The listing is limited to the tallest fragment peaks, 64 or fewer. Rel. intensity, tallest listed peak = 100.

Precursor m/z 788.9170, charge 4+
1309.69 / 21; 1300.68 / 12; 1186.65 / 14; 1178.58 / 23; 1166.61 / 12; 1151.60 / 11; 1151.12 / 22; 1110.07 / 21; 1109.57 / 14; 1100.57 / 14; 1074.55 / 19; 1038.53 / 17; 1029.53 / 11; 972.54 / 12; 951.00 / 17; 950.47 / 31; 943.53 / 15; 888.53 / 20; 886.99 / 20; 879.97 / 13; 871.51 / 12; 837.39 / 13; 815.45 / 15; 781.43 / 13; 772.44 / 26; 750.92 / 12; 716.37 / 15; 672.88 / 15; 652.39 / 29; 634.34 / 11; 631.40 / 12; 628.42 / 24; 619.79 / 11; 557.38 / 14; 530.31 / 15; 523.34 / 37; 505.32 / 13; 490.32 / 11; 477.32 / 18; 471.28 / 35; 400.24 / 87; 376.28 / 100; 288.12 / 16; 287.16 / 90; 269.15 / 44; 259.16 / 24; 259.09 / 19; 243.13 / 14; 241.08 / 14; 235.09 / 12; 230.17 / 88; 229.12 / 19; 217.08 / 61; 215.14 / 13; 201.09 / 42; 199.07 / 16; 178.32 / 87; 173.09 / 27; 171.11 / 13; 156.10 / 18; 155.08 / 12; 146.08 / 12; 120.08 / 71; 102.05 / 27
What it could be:
1. [TMT6plex]-TLLAAGDK[Lactyl]DGDGK[TMT6plex]IGVEEFSTLVAES (tentative)
Neutral mass: 3151.639 Da
Assigned peaks: 102.05 [imm(E)]; 120.08 [imm(F)]; 217.08 [y2-H2O]; 230.17 [cleaved tag]; 235.09 [y2]; 288.12 [y3-H2O]; 557.38 [b3]; 628.42 [b4]; 871.51 [b7]; 886.99 [b13 2+]; 943.53 [b14 2+]; 1186.65 [b9]; 1309.69 [b21-NH3 2+]

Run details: Biological source: Mus musculus. Recorded for this sample: strain: C57BL/6J; material: quadriceps muscle; extract: TiO2 phosphopeptide enrichment (acetyl-lysine flow-through); sex: female; mixed groups: young, aged, aged + Corylin, pooled reference. Proteolysis: trypsin. Data were collected on Orbitrap Fusion Lumos.